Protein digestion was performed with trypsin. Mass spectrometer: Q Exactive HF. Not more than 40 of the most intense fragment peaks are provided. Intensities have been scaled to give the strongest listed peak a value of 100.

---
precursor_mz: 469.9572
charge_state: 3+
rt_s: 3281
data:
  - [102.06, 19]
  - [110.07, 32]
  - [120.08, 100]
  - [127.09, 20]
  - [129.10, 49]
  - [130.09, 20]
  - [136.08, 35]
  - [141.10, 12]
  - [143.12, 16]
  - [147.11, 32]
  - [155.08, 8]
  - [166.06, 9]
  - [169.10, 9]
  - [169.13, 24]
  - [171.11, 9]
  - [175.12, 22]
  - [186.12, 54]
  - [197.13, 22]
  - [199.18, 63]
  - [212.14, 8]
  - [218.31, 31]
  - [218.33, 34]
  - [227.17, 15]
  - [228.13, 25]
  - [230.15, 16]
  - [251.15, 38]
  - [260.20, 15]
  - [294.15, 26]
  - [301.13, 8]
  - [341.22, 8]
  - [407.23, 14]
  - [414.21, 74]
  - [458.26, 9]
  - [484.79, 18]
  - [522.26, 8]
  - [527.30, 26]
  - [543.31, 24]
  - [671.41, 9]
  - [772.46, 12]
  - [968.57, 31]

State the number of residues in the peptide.
Peptide length = 13 residues.

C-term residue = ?
K, that is, lysine.

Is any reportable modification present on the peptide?
No.

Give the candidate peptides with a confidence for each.
LLNVPVTKPGEIK
P(correct): 99%

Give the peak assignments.
102.06 imm. E; 129.10 y1-H2O; 130.09 y1-NH3; 147.11 y1; 199.18 a2; 227.17 b2; 260.20 y2; 341.22 b3; 484.79 y9^2+; 543.31 y5; 671.41 y6; 772.46 y7; 968.57 y9

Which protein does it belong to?
Ferroxidase HEPHL1 (Hephl1, Q3V1H3), residues 849 to 861.

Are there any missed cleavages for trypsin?
It has none.

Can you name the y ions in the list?
y1, y2, y5, y6, y7 and y9.

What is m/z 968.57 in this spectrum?
Ion y9 is the peak at m/z 968.57: the last 9 residues (PVTKPGEIK), charge 1+.